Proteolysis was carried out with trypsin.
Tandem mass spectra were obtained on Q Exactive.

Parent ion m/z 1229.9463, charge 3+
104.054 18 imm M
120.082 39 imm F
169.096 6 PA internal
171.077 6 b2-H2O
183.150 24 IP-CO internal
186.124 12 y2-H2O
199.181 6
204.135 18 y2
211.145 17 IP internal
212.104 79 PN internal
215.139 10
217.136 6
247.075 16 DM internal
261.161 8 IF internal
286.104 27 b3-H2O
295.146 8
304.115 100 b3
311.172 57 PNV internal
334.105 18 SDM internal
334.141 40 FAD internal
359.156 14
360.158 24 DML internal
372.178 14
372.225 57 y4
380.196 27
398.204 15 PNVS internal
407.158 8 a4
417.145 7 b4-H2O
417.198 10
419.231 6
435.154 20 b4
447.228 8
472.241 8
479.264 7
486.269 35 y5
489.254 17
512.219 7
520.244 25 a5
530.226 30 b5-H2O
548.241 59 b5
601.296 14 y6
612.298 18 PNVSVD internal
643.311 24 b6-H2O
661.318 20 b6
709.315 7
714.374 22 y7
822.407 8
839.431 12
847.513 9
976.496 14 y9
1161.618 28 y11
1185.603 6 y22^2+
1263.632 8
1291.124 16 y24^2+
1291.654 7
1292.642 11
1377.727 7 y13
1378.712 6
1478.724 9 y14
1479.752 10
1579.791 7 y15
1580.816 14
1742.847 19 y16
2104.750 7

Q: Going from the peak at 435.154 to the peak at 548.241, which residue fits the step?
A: The match is leucine or isoleucine (L/I): gap 113.087, residue mass 113.084.

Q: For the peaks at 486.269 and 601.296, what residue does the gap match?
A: Peak-to-peak difference 115.027; matches aspartate (D), residue mass 115.027.

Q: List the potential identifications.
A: TSDMLIFADIPNVSVDNIYTTTDGKYVLDNPAGK (99%)